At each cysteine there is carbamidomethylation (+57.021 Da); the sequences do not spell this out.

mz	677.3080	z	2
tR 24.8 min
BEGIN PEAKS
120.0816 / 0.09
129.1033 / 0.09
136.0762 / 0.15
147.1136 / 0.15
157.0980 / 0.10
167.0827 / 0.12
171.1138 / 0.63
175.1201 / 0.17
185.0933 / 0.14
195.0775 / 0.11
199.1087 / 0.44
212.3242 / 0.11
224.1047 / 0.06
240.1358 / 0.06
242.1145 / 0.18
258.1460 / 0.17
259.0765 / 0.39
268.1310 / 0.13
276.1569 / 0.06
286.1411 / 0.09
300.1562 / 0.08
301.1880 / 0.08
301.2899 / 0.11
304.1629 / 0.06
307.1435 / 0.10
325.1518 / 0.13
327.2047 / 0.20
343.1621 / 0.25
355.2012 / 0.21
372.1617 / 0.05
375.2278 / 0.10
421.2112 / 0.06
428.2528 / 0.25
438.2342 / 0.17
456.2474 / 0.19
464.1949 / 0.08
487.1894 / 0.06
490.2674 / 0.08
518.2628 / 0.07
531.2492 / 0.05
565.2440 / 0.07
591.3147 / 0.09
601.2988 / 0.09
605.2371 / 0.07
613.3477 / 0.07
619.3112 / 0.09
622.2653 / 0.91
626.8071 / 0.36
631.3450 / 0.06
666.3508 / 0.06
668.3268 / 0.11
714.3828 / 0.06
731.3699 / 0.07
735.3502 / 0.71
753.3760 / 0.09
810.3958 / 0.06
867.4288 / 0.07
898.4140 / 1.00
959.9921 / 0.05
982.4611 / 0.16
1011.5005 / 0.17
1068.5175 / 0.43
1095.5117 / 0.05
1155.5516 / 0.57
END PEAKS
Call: (pyro)-QM(ox)IDNSYQVEK - 90%
Molecular formula: C57H88N14O22S; Precursor error: +7.1 ppm; Matched intensity: 15%; Bonds covered: 8 of 10; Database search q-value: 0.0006; Taxon: Homo sapiens; Neutral mass: 1352.601 Da; Stretches of unproven order: Q1-M2, Y7-Q8
Peak assignments: 147.11 y1, 276.16 y2, 375.23 y3, 666.35 y5, 753.38 y6, 867.43 y7, 982.46 y8, 259.08 b2, 372.16 b3, 487.19 b4, 129.10 y1-H2O, 258.15 y2-H2O, 195.08 b2-CH4SO, 136.08 imm(Y)
Apparently also in the isolation window: TPSGLYLGTCER (2+, m/z 677.33): 175.12 y1, 199.11 b2, 286.14 b3, 304.16 y2, 343.16 b4, 456.25 b5, 464.19 y3, 565.24 y4, 619.31 b6, 622.27 y5, 735.35 y6, 898.41 y7, 1011.50 y8, 1068.52 y9, 1155.55 y10

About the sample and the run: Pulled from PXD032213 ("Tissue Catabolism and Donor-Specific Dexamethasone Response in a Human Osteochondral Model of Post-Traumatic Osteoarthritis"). The sample analysed here came from Homo sapiens. Conditions of this sample: material: explant culture medium; clinical group: normal (Collins grade 0-1); treatment: no treatment; time: pooled medium days 3-21; medium: low-glucose phenol red-free DMEM. The digestion used trypsin. Note that the data were acquired on Q Exactive HF-X with HCD fragmentation.